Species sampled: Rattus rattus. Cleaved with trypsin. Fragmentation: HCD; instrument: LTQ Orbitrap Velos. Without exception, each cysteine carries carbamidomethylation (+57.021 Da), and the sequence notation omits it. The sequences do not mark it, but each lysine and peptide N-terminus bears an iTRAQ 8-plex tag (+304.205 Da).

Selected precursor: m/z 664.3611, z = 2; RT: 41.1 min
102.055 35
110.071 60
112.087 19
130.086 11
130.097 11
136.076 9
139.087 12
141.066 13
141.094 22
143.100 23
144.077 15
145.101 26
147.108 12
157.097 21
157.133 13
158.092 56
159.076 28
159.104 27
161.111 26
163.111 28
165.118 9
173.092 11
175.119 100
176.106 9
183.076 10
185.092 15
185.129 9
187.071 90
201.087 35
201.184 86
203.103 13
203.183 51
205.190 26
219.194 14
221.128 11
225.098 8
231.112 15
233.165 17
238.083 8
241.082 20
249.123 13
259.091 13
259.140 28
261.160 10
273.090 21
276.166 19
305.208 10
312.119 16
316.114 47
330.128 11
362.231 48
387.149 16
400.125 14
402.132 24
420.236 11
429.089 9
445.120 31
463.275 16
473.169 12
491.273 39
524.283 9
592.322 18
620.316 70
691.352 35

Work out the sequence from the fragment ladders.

The 2+ precursor at m/z 664.3611 corresponds to a neutral mass of 1326.708 Da.

y series, reading in from the C-terminus, initial value water plus a proton (19.018):
y1 175.119: +156.101 = R
y2 276.166: +101.047 = T
y4 524.283: +248.117 = a gap (could be F + T, in either order)
Subtracting the last y ion from MH+: 803.43 = residues left unassigned

b-ion ladder, read starting at the N-terminus, from a single proton (1.007):
b1 362.231: +361.224 = G with the terminal +304.21
b2 491.273: +129.042 = E
b3 620.316: +129.043 = E
b4 691.352: +71.036 = A

Between the cleavages of b 691.352 and y 524.283, by the precursor mass: 113.09 = L/I

Result: GEEAL{248.117}TR, incomplete where a mass is shown. Mass does not tell L from I, so L stands for either.

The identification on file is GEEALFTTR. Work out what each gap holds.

FT weighs 248.116, for the gap of 248.117.
The whole peptide comes to 1326.709 Da, against 1326.708 measured.

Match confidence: confident
Marked peaks: 102.055: immonium E, 112.087: immonium R-NH3, 158.092: y1-NH3, 175.119: y1, 259.140: y2-NH3, 276.166: y2, 305.208: whole tag, 312.119: EEA-H2O internal, 330.128: EEA internal, 362.231: b1, 463.275: a2, 491.273: b2, 524.283: y4, 592.322: a3, 620.316: b3, 691.352: b4